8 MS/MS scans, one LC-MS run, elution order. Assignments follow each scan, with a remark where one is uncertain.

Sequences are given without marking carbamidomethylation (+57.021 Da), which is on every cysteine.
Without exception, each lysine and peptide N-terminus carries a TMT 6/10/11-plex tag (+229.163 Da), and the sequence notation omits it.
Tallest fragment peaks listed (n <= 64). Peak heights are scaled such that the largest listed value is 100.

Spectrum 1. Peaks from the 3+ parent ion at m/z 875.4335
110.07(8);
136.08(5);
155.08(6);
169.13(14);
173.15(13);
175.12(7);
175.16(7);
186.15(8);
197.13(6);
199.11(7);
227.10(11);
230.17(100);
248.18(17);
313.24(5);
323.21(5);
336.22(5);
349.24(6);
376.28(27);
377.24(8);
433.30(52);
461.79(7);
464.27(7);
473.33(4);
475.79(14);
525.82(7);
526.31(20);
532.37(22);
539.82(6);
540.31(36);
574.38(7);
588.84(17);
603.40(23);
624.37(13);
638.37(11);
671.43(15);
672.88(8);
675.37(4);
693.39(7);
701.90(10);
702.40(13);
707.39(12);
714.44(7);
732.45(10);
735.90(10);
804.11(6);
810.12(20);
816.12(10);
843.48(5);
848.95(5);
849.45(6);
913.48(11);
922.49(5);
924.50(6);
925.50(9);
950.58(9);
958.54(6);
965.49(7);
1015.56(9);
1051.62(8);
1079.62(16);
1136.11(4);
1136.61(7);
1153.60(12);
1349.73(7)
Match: FSKEEPVS(+79.97)S(+79.97)GPEEAVGK (prob. 0.99)
Theoretical neutral mass: 2623.2792 Da; Precursor mass error: -0.2 ppm; Protein: Nucleolar protein 56 (NOP56, O00567); Residues: 562-578; Neutral mass: 2623.279 Da
Peak annotations:
  376.28 y1
  433.30 y2
  532.37 y3
  603.40 y4
  732.45 y5
  958.54 y7
  1015.56 y8
  377.24 b1
  464.27 b2
  950.58 b4
  475.79 b4^2+
  1079.62 b5
  540.31 b5^2+
  588.84 b6^2+
  638.37 b7^2+
  714.44 y5-H2O
  843.48 y6-H2O
  672.88 b8-H3PO4^2+
  349.24 a1
  1051.62 a5
  230.17 whole tag

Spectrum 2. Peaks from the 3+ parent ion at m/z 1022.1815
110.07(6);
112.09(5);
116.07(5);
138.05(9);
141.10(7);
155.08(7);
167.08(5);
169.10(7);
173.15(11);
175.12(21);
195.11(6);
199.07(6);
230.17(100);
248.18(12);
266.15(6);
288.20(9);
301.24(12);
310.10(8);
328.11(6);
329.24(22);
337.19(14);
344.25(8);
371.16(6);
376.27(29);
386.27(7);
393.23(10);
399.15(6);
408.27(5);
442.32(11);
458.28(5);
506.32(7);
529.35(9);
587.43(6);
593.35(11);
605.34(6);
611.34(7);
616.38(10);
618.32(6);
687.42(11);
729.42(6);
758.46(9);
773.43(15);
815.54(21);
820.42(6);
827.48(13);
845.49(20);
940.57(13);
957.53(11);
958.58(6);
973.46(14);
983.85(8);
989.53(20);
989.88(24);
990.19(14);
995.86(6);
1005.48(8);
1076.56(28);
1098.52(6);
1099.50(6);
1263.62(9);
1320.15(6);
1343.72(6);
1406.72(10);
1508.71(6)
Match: VLSSAASLPGSELPSSRPEGS(+79.97)QGGELSR (prob. 0.35); else VLSSAASLPGS(+79.97)ELPSSRPEGSQGGELSR (prob. 0.20); else VLSSAASLPGSELPSS(+79.97)RPEGSQGGELSR (prob. 0.20); else VLSSAASLPGSELPS(+79.97)SRPEGSQGGELSR (prob. 0.15)
Positional isomers that this scan does not fully resolve.
Protein: Protein transport protein Sec16A (SEC16A, O15027); Residues: 2265-2292; Neutral mass: 3063.523 Da
Peak annotations, taking the likeliest candidate:
  175.12 y1
  618.32 y6
  329.24 b1
  442.32 b2
  529.35 b3
  616.38 b4
  687.42 b5
  758.46 b6
  845.49 b7
  958.58 b8
  1098.52 y11-H3PO4
  827.48 b7-H2O
  940.57 b8-H2O
  301.24 a1
  371.16 int PGSE
  112.09 R-NH3 immonium
  230.17 whole tag

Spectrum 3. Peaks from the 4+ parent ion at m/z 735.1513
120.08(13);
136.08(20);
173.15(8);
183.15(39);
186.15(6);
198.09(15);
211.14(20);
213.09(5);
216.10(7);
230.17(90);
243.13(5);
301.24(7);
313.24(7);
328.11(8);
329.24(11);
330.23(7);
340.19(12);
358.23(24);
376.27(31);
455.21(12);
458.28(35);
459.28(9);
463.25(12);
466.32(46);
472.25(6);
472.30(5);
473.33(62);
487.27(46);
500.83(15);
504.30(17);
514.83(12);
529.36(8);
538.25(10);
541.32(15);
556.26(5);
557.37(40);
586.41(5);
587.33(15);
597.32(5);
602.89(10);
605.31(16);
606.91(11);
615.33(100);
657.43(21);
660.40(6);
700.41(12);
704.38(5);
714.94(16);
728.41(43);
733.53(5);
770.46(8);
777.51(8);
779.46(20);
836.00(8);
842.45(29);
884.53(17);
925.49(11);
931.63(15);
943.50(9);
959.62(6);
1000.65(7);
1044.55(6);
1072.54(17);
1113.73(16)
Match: QEQINTEPLEDTVLS(+79.97)PTKK (prob. 0.99)
Theoretical neutral mass: 2936.5716 Da; Precursor mass error: +1.5 ppm; Protein: DNA-directed RNA polymerase I subunit RPA34 (POLR1G, O15446); Residues: 271-289; Neutral mass: 2936.576 Da
Peak annotations:
  376.27 y1
  733.53 y2
  931.63 y4
  466.32 y4^2+
  358.23 b1
  487.27 b2
  615.33 b3
  728.41 b4
  842.45 b5
  943.50 b6
  1072.54 b7
  1000.65 y5-H3PO4
  500.83 y5-H3PO4^2+
  1113.73 y6-H3PO4
  557.37 y6-H3PO4^2+
  606.91 y7-H3PO4^2+
  657.43 y8-H3PO4^2+
  714.94 y9-H3PO4^2+
  779.46 y10-H3PO4^2+
  836.00 y11-H3PO4^2+
  884.53 y12-H3PO4^2+
  597.32 b3-H2O
  925.49 b6-H2O
  330.23 a1
  459.28 a2
  587.33 a3
  700.41 a4
  1044.55 a7
  183.15 int PL-CO
  198.09 int NT-H2O
  211.14 int PL
  216.10 int NT
  243.13 int LE
  340.19 int EPL
  455.21 int PLED
  556.26 int PLEDT
  230.17 whole tag

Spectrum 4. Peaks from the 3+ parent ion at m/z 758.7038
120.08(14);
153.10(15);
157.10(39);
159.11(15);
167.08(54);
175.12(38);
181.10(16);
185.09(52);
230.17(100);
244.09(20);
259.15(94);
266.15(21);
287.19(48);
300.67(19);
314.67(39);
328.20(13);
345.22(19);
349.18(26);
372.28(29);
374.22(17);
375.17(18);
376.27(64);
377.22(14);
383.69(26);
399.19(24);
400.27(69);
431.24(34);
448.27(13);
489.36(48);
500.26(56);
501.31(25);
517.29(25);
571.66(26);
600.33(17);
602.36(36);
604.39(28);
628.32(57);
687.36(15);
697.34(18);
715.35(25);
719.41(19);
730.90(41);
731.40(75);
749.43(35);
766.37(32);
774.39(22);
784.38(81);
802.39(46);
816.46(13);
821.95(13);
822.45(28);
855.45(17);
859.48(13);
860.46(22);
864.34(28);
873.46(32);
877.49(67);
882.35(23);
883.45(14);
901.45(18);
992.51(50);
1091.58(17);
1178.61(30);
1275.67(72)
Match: GSGS(+79.97)QSSVPSVDQFTGVGIR (prob. 0.95)
Theoretical neutral mass: 2273.0892 Da; Precursor mass error: +0.2 ppm; Protein: Structural maintenance of chromosomes protein 3 (SMC3, Q9UQE7); Residues: 1080-1099; Neutral mass: 2273.090 Da
Peak annotations:
  175.12 y1
  345.22 y3
  501.31 y5
  602.36 y6
  749.43 y7
  877.49 y8
  992.51 y9
  1091.58 y10
  1178.61 y11
  1275.67 y12
  287.19 b1
  374.22 b2
  431.24 b3
  328.20 y3-NH3
  859.48 y8-H2O
  860.46 y8-NH3
  500.26 b4-H3PO4
  628.32 b5-H3PO4
  715.35 b6-H3PO4
  802.39 b7-H3PO4
  882.35 b7-H2O
  901.45 b8-H3PO4
  157.10 int GV
  167.08 int PS-H2O
  185.09 int PS
  244.09 int DQ
  399.19 int PSVD
  120.08 F immonium
  230.17 whole tag

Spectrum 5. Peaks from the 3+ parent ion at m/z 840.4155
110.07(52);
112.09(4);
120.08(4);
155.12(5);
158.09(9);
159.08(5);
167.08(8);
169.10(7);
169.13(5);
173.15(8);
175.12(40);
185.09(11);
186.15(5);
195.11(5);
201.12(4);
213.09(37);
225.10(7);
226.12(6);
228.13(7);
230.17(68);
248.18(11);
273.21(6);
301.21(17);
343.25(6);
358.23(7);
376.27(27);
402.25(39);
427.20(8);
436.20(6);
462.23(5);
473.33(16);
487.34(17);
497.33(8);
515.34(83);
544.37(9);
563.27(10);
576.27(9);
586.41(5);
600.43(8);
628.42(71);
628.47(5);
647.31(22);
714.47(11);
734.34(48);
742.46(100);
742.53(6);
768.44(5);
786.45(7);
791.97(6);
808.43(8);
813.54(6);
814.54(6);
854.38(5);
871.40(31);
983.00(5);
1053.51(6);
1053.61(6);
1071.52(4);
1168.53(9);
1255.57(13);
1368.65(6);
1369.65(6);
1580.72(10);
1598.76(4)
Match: ATLLNVPDLSDS(+79.97)IHSANASER (prob. 0.65); else ATLLNVPDLS(+79.97)DSIHSANASER (prob. 0.35)
Positional isomers that this scan does not fully resolve.
Protein: Tight junction protein 1 (TJP1, Q07157); Residues: 266-286; Neutral mass: 2518.225 Da
Peak annotations, taking the likeliest candidate:
  175.12 y1
  462.23 y4
  576.27 y5
  647.31 y6
  734.34 y7
  871.40 y8
  436.20 y8^2+
  301.21 b1
  402.25 b2
  515.34 b3
  628.42 b4
  742.46 b5
  1053.61 b8
  158.09 y1-NH3
  854.38 y8-NH3
  427.20 y8-H2O^2+
  1053.51 y10-H3PO4
  1168.53 y11-H3PO4
  1255.57 y12-H3PO4
  1368.65 y13-H3PO4
  1580.72 y15-H3PO4
  497.33 b3-H2O
  273.21 a1
  487.34 a3
  600.43 a4
  714.47 a5
  159.08 int SA
  185.09 int PD-CO
  201.12 int LS
  213.09 int PD
  225.10 int HS
  228.13 int LN
  110.07 H immonium
  112.09 R-NH3 immonium
  230.17 whole tag
  1369.65 y13-H3PO4 isotope

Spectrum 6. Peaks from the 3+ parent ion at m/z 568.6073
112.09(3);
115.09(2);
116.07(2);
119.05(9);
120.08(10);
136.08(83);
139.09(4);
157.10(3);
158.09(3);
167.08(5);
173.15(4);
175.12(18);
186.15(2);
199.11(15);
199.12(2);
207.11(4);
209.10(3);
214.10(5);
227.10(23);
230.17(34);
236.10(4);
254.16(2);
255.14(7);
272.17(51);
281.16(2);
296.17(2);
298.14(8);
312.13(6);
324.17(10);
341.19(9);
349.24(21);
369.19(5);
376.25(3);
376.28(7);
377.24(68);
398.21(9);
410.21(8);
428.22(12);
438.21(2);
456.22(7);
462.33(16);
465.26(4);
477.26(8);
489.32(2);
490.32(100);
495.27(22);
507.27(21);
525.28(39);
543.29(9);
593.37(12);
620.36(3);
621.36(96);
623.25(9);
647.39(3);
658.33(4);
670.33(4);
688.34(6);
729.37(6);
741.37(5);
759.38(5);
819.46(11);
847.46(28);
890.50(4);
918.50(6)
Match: FLMPEAYPSS(+79.97)PR (prob. 0.98)
Theoretical neutral mass: 1702.7993 Da; Precursor mass error: +0.5 ppm; Protein: Signal-induced proliferation-associated 1-like protein 1 (SIPA1L1, O43166); Residues: 153-164; Neutral mass: 1702.800 Da
Peak annotations:
  175.12 y1
  272.17 y2
  623.25 y5
  312.13 y5^2+
  377.24 b1
  490.32 b2
  621.36 b3
  847.46 b5
  918.50 b6
  158.09 y1-NH3
  254.16 y2-H2O
  255.14 y2-NH3
  341.19 y3-H3PO4
  428.22 y4-H3PO4
  525.28 y5-H3PO4
  688.34 y6-H3PO4
  759.38 y7-H3PO4
  349.24 a1
  462.33 a2
  593.37 a3
  819.46 a5
  890.50 a6
  199.11 int PE-CO
  227.10 int PE
  298.14 int PEA
  112.09 R-NH3 immonium
  120.08 F immonium
  136.08 Y immonium
  230.17 whole tag

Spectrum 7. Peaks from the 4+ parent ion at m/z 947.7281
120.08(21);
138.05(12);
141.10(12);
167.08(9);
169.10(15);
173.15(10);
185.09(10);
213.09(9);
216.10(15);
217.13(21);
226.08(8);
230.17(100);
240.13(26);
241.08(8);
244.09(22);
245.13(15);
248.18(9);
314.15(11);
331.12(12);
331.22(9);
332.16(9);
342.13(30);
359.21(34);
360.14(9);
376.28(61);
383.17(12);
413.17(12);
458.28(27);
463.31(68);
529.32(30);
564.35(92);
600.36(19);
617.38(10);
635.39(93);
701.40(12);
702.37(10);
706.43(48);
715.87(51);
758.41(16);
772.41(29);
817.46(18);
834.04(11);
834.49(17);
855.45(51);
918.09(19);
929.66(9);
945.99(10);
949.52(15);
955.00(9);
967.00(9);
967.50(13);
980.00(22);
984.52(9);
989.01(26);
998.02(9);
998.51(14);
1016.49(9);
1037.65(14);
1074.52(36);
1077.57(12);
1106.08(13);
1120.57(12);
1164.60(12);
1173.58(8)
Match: EVAATEEDVTRLPS(+79.97)PTSPFSSLSQDQAATSK (prob. 0.80); else EVAATEEDVTRLPSPTS(+79.97)PFSSLSQDQAATSK (prob. 0.05)
Positional isomers that this scan does not fully resolve.
Protein: LIM domain only protein 7 (LMO7, Q8WWI1); Residues: 975-1005; Neutral mass: 3786.883 Da
Peak annotations, taking the likeliest candidate:
  376.28 y1
  463.31 y2
  564.35 y3
  635.39 y4
  706.43 y5
  834.49 y6
  949.52 y7
  1077.57 y8
  1164.60 y9
  359.21 b1
  458.28 b2
  529.32 b3
  600.36 b4
  701.40 b5
  1074.52 b8
  1173.58 b9
  715.87 b11^2+
  772.41 b12^2+
  617.38 y4-H2O
  817.46 y6-NH3
  855.45 b14-H3PO4^2+
  998.02 b17-H3PO4^2+
  331.22 a1
  167.08 int SP-H2O
  185.09 int SP
  216.10 int SQ
  217.13 int PF-CO
  244.09 int QD
  245.13 int PF
  314.15 int SPF-H2O
  331.12 int SQD
  332.16 int SPF
  342.13 int TEE-H2O
  360.14 int TEE
  120.08 F immonium
  230.17 whole tag
  998.51 b17-H3PO4^2+ isotope

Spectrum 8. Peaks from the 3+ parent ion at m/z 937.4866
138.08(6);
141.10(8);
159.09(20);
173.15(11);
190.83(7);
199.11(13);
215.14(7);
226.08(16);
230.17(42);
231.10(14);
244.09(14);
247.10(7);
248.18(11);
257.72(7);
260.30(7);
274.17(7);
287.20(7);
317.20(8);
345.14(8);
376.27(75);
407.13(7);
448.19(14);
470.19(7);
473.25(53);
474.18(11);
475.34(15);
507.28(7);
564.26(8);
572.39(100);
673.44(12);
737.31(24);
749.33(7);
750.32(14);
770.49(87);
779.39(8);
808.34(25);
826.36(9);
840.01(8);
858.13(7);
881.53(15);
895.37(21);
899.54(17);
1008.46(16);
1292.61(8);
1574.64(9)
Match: SSS(+79.97)PSASLTENELLWEPTPVK (prob. 0.70); else SS(+79.97)SPSASLTENELLWEPTPVK (prob. 0.15)
Positional isomers that this scan does not fully resolve.
Protein: Isoform 3 of Histone-lysine N-methyltransferase NSD2 (NSD2, O96028-3); Residues: 616-636; Neutral mass: 2809.438 Da
Peak annotations, taking the likeliest candidate:
  376.27 y1
  475.34 y2
  572.39 y3
  673.44 y4
  770.49 y5
  899.54 y6
  317.20 b1
  826.36 b6
  881.53 y6-H2O
  473.25 b3-H3PO4
  737.31 b5-H2O
  808.34 b6-H2O
  895.37 b7-H2O
  1008.46 b8-H2O
  199.11 int PT
  215.14 int LT
  226.08 int EN-H2O
  231.10 int TE
  244.09 int EN
  345.14 int TEN
  474.18 int TENE
  159.09 W immonium
  230.17 whole tag

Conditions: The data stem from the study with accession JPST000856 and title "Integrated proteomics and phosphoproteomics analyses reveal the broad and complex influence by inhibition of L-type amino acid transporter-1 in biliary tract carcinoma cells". The sample originates from Homo sapiens. The protease here was trypsin. Instrument: Q Exactive.